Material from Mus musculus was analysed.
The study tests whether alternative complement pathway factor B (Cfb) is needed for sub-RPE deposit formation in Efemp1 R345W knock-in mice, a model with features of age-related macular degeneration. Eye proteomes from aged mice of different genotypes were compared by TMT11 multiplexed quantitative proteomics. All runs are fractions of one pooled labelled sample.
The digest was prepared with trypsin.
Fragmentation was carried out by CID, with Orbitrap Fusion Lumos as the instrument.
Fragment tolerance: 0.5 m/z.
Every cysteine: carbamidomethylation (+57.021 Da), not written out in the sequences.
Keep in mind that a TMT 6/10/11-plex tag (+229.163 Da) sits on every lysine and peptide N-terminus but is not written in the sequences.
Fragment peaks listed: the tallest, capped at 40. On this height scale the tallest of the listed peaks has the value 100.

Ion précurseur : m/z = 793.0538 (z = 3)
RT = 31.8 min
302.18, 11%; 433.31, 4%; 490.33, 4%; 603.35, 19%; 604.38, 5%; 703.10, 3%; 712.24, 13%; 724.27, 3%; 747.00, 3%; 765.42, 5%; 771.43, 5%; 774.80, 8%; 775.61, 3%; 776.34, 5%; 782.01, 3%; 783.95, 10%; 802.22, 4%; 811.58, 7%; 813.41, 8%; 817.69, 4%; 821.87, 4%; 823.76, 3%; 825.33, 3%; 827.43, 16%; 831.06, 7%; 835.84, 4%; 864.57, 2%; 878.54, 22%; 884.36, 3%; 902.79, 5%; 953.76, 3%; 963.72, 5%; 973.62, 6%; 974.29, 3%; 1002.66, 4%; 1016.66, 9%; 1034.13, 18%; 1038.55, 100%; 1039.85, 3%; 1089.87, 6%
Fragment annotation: no ion series assigned
ID: unidentified